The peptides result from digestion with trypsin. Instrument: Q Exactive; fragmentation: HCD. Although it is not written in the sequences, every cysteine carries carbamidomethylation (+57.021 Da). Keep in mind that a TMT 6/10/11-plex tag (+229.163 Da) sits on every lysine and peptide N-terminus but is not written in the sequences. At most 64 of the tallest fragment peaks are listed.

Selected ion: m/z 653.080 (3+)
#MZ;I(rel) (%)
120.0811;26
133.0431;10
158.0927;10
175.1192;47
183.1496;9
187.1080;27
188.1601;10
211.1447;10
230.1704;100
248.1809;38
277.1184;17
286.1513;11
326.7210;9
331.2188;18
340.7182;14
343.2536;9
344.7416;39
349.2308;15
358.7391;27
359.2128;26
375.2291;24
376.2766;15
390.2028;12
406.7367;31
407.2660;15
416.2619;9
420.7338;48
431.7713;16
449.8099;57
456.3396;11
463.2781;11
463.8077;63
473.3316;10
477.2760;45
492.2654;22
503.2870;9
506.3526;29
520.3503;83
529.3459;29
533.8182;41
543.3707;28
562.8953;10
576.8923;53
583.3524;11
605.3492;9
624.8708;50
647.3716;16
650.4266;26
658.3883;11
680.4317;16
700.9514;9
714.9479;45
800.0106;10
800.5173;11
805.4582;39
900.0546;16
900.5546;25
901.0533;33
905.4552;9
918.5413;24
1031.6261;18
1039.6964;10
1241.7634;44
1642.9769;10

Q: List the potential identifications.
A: EKPLLIFEILQR (0.99)

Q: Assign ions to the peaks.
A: immonium F (120.08), y1-NH3 (158.09), y1 (175.12), PL-CO internal (183.15), PL internal (211.14), intact tag (230.17), FE internal (277.12), y2-NH3 (286.15), a1 (331.22), b2^2 (358.74), b1 (359.21), IFE internal (390.20), b3^2 (407.27), y3 (416.26), b4^2 (463.81), LIFE internal (503.29), b5^2 (520.35), y4 (529.35), b6^2 (576.89), b7^2 (650.43), y5 (658.39), b8^2 (714.95), y11^2 (800.01), y11^2 M+1 (800.52), y6 (805.46), y7 (918.54), y8 (1031.63), b5 (1039.70), y10 (1241.76)

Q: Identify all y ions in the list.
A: y1, y3, y4, y5, y6, y7, y8, y10 and y11.

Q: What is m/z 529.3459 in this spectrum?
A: It is y4 at m/z 529.3459: the last 4 residues (ILQR), charge 1+.